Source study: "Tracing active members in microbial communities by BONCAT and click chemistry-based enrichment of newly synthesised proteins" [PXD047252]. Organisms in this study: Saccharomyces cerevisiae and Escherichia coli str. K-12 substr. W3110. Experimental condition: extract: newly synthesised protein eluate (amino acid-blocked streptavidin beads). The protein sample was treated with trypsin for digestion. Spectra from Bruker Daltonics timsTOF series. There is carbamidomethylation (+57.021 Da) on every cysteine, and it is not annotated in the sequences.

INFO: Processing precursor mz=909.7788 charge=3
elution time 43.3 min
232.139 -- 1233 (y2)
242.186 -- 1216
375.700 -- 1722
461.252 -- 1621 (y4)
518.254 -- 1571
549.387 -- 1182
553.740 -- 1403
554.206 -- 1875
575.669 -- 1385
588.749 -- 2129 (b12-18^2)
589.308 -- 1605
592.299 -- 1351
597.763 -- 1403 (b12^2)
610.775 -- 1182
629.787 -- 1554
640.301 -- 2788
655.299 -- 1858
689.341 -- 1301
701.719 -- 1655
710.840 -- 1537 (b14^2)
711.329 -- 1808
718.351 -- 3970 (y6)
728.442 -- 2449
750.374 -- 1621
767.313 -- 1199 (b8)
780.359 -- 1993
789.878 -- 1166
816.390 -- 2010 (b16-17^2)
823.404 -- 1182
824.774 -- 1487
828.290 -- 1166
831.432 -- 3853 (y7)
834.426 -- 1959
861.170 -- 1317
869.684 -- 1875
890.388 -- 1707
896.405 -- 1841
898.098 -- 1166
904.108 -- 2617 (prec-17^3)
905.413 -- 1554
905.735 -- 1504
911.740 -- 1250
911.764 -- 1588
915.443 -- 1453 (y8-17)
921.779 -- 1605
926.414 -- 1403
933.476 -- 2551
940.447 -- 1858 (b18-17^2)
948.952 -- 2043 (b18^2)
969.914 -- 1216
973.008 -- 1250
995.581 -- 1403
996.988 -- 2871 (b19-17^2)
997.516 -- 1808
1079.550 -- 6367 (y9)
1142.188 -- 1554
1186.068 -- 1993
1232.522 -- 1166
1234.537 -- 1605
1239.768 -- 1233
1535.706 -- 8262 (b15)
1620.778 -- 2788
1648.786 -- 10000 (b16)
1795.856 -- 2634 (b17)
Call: AGDGSNQHPTQTLLDLFTIQETQGR, probability 0.90
PTMs: none
Intensity explained: 44%
From protein: Aspartate carbamoyltransferase catalytic subunit (pyrB, P0A788)
Location: 128-152